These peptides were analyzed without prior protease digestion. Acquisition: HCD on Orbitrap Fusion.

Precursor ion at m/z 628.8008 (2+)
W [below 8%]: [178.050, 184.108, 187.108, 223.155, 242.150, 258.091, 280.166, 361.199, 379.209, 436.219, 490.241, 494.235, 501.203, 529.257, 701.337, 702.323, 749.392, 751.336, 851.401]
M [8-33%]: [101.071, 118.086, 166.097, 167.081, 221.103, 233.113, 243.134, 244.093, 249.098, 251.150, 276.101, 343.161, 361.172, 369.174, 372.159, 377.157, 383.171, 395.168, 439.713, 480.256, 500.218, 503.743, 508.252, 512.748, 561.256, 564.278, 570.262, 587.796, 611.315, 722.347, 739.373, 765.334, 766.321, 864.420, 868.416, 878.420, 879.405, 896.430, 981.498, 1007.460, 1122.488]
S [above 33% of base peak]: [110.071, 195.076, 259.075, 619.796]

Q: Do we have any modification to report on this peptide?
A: Yes. Modification entry: oxidation on M2.

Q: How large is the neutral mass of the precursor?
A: 1255.587 Da, i.e. (m/z − 1.00728) × 2.

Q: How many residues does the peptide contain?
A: Length: 10 residues.

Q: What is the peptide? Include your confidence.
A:
1. QM[Oxidation]LEQHLQDV: 0.99

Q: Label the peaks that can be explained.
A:
y1 118.086
y2 233.113
y3 361.172
y5 611.315
y6 739.373
y7 868.416
y8 981.498
b2 276.101
b7 896.430
b8++ 512.748
b9++ 570.262
y3-H2O 343.161
y6-NH3 722.347
b2-H2O 258.091
b2-NH3 259.075
b3-NH3 372.159
b4-H2O 500.218
b4-NH3 501.203
b6-H2O 765.334
b6-NH3 766.321
b6-H2O++ 383.171
b7-H2O 878.420
b7-NH3 879.405
b7-H2O++ 439.713
b8-NH3 1007.460
b8-H2O++ 503.743
b9-NH3 1122.488
b9-H2O++ 561.256
a1 101.071
p-H2O++ 619.796
HL-CO internal 223.155
LQ internal 242.150
LE internal 243.134
QD internal 244.093
HL internal 251.150
EQH-H2O internal 377.157
QHL internal 379.209
EQH internal 395.168
HLQD internal 494.235
LEQH internal 508.252
imm(H) 110.071

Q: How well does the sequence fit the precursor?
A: The error is +0.3 ppm, given a calculated m/z of 628.8006.

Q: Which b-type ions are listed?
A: b2, b7, b8 and b9.

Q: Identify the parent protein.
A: Signal transducer and activator of transcription 3 (STAT3, P40763), residues 142 to 151.